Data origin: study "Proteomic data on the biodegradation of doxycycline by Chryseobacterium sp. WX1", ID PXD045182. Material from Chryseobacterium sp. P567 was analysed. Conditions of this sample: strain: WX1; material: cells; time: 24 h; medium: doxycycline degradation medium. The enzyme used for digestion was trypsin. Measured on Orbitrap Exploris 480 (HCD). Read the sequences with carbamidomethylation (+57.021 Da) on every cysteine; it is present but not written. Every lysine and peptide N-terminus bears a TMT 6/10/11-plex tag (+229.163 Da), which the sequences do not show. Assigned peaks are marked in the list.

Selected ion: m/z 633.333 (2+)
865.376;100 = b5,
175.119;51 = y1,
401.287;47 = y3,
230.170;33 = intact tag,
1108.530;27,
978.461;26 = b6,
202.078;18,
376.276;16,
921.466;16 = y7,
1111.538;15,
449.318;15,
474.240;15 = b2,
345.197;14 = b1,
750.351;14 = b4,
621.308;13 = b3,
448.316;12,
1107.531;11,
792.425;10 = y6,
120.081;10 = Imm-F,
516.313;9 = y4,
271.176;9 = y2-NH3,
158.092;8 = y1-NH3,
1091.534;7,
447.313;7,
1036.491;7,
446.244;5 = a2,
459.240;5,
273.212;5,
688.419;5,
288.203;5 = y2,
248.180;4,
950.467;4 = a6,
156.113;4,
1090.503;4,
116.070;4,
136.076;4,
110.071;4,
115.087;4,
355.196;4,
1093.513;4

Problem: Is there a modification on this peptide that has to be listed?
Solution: No, there is none to report.

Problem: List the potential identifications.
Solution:
* DEFEDLLR 99%

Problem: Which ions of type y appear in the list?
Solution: y1, y2, y3, y4, y6 and y7.

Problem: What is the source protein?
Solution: Diaminopimelate decarboxylase (lysA, A0A411DP86, Chryseobacterium indologenes), residues 387 to 394.